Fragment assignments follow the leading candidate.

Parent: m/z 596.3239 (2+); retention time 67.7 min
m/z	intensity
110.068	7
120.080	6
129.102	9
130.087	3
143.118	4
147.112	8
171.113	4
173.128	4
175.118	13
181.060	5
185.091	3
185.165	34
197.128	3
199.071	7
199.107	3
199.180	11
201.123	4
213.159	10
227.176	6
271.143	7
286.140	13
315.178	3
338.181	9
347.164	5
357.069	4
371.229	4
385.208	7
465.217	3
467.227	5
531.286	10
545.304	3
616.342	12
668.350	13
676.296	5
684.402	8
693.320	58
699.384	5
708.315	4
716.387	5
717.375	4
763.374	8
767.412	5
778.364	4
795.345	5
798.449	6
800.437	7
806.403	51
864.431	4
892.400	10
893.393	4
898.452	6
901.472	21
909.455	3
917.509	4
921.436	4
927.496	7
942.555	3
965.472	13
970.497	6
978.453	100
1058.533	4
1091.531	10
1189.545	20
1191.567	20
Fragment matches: 175.118 = y1 | 545.304 = y5 | 616.342 = y6 | 763.374 = y7 | 864.431 = y8 | 965.472 = y9 | 227.176 = b2 | 901.472 = y9-CH4SO | 199.180 = a2
Assignment: ILTTM[Oxidation]AAEGLR
Confidence: 90%
Precursor mass error: +0.3 ppm
Explained intensity: 14%
Cleavages seen: 6 of 10
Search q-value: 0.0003
Protein: 3-hydroxyacyl-CoA dehydrogenase C-terminal domain-containing protein (g.34300, A0A1B6F8H7)
Protein positions: 130-140
Neutral mass: 1190.633 Da
Further peaks fit a co-eluting peptide: VLGDLPEEYR, 2+, precursor 595.81. Ions: 213.159 = b2 | 338.181 = y2 | 385.208 = b4 | 467.227 = y3 | 693.320 = y5 | 806.403 = y6 | 921.436 = y7 | 978.453 = y8 | 1091.531 = y9

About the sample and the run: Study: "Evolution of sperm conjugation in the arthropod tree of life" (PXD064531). The digesting enzyme was trypsin. Spectra were acquired on Orbitrap Fusion Lumos.